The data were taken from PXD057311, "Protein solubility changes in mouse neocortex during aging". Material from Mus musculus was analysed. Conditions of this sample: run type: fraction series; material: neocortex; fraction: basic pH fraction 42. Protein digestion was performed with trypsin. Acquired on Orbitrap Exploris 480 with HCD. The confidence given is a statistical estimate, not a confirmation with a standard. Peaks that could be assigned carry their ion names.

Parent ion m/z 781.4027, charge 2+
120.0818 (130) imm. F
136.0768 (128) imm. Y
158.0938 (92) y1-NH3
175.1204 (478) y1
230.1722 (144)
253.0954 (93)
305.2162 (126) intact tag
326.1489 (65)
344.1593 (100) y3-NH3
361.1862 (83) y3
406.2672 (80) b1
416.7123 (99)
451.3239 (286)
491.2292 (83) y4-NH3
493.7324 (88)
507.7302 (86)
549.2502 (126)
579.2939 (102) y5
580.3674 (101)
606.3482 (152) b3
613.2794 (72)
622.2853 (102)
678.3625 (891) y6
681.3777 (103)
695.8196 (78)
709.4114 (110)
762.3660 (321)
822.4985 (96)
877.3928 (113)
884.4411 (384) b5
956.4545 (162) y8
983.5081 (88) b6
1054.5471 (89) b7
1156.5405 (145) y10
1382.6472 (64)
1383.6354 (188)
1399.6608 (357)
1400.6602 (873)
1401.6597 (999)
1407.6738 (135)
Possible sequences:
1. [TMTpro]-TAEYDVAFGER [confident, 99%]
Modified residues: a TMTpro tag on the N-terminus; Molecular formula: C63[13C]7H105N15[15N]2O23; Precursor error: +10.5 ppm; Share of listed intensity explained: 41%; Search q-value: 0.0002; From protein: Collagen alpha-1(VI) chain (Col6a1, Q04857); Location: 988-998; Precursor neutral mass: 1560.791 Da; Order taken from the database: A2-E3, Y4-D5, G9-E10